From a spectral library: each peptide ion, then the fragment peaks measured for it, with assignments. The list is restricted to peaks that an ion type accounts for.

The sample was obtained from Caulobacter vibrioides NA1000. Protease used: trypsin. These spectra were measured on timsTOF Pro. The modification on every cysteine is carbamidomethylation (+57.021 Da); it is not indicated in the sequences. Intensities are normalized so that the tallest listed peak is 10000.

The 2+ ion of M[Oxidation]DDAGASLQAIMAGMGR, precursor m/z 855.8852
• 232.140 → 1075 "y2",
• 360.086 → 710 "b3-H2O",
• 363.186 → 1708 "y3",
• 378.096 → 2264 "b3",
• 385.135 → 678 "b4-CH4SO",
• 420.204 → 3467 "y4",
• 449.137 → 3040 "b4",
• 488.143 → 838 "b5-H2O",
• 491.239 → 4050 "y5",
• 506.153 → 1459 "b5",
• 513.196 → 2112 "b6-CH4SO",
• 559.180 → 710 "b6-H2O",
• 577.187 → 4209 "b6",
• 622.276 → 10000 "y6",
• 646.214 → 1702 "b7-H2O",
• 664.228 → 1203 "b7",
• 735.361 → 3506 "y7",
• 759.296 → 2546 "b8-H2O",
• 777.305 → 1356 "b8",
• 806.401 → 4875 "y8",
• 905.372 → 1542 "b9",
• 934.457 → 4402 "y9",
• 976.406 → 1107 "b10",
• 1047.545 → 5034 "y10",
• 1089.509 → 1183 "b11",
• 1134.575 → 1772 "y11",
• 1205.596 → 781 "y12",
• 1220.540 → 889 "b12",
• 1262.641 → 3044 "y13",
• 1333.672 → 1082 "y14"
Assignment confidence: 99%

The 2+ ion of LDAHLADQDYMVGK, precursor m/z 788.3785
• 303.197 → 138 "y3",
• 322.187 → 162 "int AHL",
• 409.220 → 657 "a4",
• 434.245 → 102 "y4",
• 437.214 → 842 "b4",
• 490.229 → 173 "b9++",
• 522.304 → 693 "a5",
• 550.296 → 1083 "b5",
• 563.250 → 120 "b10-NH3++",
• 597.312 → 164 "y5",
• 621.343 → 391 "b6",
• 712.321 → 115 "y6",
• 736.362 → 458 "b7",
• 779.371 → 127 "parent-H2O++",
• 823.362 → 112 "y7-NH3",
• 840.394 → 359 "y7",
• 955.422 → 568 "y8",
• 979.455 → 180 "b9",
• 1026.464 → 1179 "y9",
• 1139.532 → 130 "y10",
• 1142.516 → 277 "b10",
• 1273.549 → 361 "b11",
• 1276.600 → 1119 "y11",
• 1347.635 → 1373 "y12",
• 1372.629 → 149 "b12",
• 1462.658 → 515 "y13",
• 1575.748 → 10000 "parent"
Assignment confidence: 99%